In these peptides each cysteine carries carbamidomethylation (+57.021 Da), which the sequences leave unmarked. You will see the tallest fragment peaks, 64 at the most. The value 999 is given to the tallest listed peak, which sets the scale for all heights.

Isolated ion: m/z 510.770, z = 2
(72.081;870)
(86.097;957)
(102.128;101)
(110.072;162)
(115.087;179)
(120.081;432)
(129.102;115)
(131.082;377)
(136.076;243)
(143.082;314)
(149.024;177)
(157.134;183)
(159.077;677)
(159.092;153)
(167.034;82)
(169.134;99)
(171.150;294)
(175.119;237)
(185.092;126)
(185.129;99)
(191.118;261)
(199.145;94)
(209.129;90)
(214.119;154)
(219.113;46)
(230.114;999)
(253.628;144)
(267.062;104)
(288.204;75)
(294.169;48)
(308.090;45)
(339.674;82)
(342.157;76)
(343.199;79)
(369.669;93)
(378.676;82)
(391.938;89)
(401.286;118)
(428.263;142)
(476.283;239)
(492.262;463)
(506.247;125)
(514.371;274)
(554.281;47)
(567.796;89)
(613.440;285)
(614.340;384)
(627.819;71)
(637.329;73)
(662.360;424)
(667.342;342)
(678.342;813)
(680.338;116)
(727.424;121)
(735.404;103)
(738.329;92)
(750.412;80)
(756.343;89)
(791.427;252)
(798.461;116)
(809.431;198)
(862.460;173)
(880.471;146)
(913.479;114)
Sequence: SAALWAM(ox)VR, very high, 99%
Modifications: oxidation on M7; Chemical formula: C45H73N13O12S; Calculated monoisotopic mass: 1019.5222 Da; Precursor neutral mass: 1019.525 Da
Peak labels:
(72.081;870) <immonium V>
(86.097;957) <immonium L/I>
(102.128;101) <none>
(110.072;162) <none>
(115.087;179) <internal-AA-CO>
(120.081;432) <none>
(129.102;115) <none>
(131.082;377) <a2>
(136.076;243) <none>
(143.082;314) <internal-AA>
(149.024;177) <none>
(157.134;183) <internal-AL-CO>
(159.077;677) <b2>
(159.092;153) <immonium W>
(167.034;82) <none>
(169.134;99) <none>
(171.150;294) <none>
(175.119;237) <y1>
(185.092;126) <none>
(185.129;99) <internal-AL>
(191.118;261) <none>
(199.145;94) <none>
(209.129;90) <none>
(214.119;154) <none>
(219.113;46) <none>
(230.114;999) <b3>
(253.628;144) <none>
(267.062;104) <none>
(288.204;75) <none>
(294.169;48) <none>
(308.090;45) <none>
(339.674;82) <y5^2>
(342.157;76) <none>
(343.199;79) <b4>
(369.669;93) <none>
(378.676;82) <none>
(391.938;89) <none>
(401.286;118) <none>
(428.263;142) <y4-CH4SO>
(476.283;239) <none>
(492.262;463) <y4>
(506.247;125) <none>
(514.371;274) <none>
(554.281;47) <none>
(567.796;89) <none>
(613.440;285) <none>
(614.340;384) <y5-CH4SO>
(627.819;71) <none>
(637.329;73) <none>
(662.360;424) <none>
(667.342;342) <none>
(678.342;813) <y5>
(680.338;116) <none>
(727.424;121) <y6-CH4SO>
(735.404;103) <none>
(738.329;92) <none>
(750.412;80) <none>
(756.343;89) <none>
(791.427;252) <y6>
(798.461;116) <y7-CH4SO>
(809.431;198) <none>
(862.460;173) <y7>
(880.471;146) <none>
(913.479;114) <none>

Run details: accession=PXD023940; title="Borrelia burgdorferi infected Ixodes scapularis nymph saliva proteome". Saliva collected into 2% pilocarpine-PBS; about 2 µg protein digested in-solution with trypsin in 2 M urea, reduced with TCEP, alkylated with iodoacetamide; nanoflow LC-MS/MS on a Q Exactive; spectral counting (NSAF). The sample: organism: Ixodes scapularis; material: saliva. Protein cleavage by trypsin. Note that the instrument was Q Exactive.